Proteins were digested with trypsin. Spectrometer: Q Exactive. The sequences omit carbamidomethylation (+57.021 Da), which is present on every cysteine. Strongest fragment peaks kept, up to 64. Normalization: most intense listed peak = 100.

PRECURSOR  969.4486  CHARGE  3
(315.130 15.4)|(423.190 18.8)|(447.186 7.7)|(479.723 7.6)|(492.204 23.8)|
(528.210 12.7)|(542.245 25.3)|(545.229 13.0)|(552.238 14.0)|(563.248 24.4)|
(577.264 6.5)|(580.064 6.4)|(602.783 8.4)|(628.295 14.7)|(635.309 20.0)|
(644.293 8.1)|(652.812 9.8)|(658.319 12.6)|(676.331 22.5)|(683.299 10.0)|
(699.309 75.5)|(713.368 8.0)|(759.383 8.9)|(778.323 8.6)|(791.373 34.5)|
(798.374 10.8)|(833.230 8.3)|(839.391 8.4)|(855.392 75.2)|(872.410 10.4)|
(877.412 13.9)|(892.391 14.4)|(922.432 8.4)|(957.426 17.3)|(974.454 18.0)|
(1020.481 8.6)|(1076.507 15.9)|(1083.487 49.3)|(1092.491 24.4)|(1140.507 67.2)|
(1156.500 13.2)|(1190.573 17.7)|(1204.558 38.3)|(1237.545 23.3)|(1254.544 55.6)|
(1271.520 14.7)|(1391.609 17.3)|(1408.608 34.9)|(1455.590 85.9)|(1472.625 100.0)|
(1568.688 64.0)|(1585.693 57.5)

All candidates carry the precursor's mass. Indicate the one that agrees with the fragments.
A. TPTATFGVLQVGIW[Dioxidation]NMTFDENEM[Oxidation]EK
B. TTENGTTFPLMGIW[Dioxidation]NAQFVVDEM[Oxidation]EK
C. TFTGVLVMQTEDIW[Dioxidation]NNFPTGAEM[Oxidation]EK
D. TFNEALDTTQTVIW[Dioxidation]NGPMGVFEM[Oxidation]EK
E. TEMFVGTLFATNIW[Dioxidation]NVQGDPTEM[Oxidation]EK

D, i.e. TFNEALDTTQTVIW[Dioxidation]NGPMGVFEM[Oxidation]EK. Matched b and y fragment ions: 3 for A, 3 for B, 2 for C, 16 for D and 2 for E.

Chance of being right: 0.90
Peaks accounted for: 423.190 y_3 | 552.238 y_4 | 699.309 y_5 | 798.374 y_6 | 855.392 y_7 | 1083.487 y_9 | 542.245 y_9²⁺ | 1140.507 y_10 | 1254.544 y_11 | 1472.625 y_12 | 1585.693 y_13 | 957.426 y_16²⁺ | 492.204 b_4 | 563.248 b_5 | 676.331 b_6 | 892.391 b_8 | 922.432 y_8-CH4SO | 1076.507 y_10-CH4SO | 1237.545 y_11-NH3 | 1455.590 y_12-NH3 | 1568.688 y_13-NH3 | 545.229 b_5-H2O | 658.319 b_6-H2O | 1204.558 b_11-H2O | 315.130 internal-NEA